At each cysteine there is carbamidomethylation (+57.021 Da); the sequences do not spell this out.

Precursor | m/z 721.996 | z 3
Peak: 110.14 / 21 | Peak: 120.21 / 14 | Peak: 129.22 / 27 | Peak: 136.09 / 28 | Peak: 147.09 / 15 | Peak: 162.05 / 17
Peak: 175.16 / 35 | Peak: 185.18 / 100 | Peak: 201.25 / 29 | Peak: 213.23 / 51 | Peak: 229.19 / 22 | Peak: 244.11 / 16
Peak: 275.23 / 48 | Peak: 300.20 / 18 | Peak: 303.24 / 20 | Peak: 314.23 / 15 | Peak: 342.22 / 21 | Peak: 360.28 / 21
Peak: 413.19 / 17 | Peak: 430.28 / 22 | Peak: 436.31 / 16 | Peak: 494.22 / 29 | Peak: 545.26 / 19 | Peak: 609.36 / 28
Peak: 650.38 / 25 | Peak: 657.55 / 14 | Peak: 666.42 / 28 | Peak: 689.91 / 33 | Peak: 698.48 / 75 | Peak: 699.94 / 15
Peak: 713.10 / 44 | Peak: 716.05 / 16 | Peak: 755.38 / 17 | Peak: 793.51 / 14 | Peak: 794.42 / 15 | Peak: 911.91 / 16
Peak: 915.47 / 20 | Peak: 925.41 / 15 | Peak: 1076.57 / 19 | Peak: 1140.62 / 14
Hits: {"IVEALENPGGFYQHN(deam)GM(ox)DR": 0.85, "another sequence or form": 0.15}
Mods: deamidation on N15 and oxidation on M17
Share of listed intensity explained: 47%
Neutral mass: 2162.966 Da
Stretches of unproven order: I1-V2, L5-E6, P8-H14, G16-D18
Fragment assignments:
- 175.16: y1
- 494.22: y4
- 609.36: y5
- 698.48: y12++
- 755.38: y13++
- 911.91: y16++
- 213.23: b2
- 342.22: b3
- 413.19: b4
- 185.18: a2
- 314.23: a3
- 716.05: parent-H2O+++
- 110.14: immonium H
- 120.21: immonium F
- 136.09: immonium Y

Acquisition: Sample details: organism: Salmonella enterica serovar Typhimurium; material: cells; medium: M9CA medium with glucose. For digestion, trypsin was used. The peptides were measured on Orbitrap Fusion Lumos. MS2 resolution: low (0.5 m/z tolerance).